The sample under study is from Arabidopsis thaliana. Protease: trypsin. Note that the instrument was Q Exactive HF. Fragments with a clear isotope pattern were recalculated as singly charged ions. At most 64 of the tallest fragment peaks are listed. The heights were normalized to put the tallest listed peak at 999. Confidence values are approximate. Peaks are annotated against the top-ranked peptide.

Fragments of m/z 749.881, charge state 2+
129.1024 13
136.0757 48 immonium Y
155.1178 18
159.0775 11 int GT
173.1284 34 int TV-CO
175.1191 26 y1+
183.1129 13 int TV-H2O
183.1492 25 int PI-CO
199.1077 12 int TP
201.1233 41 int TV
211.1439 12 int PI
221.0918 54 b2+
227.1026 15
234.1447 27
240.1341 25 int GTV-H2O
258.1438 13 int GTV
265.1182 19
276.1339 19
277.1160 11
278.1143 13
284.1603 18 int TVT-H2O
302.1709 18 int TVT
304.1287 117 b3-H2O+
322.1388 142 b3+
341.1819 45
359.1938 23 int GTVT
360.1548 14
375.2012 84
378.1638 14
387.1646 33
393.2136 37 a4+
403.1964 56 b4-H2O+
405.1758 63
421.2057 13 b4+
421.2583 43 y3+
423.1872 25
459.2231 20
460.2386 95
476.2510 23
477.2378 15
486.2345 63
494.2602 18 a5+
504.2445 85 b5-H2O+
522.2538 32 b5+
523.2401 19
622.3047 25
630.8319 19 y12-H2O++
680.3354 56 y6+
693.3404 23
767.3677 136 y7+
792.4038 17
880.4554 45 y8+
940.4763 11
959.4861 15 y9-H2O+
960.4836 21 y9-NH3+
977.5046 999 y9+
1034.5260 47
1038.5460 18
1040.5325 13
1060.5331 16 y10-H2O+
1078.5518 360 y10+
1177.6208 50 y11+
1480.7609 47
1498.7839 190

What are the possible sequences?
YGTVTPISGSDFVR [0.99]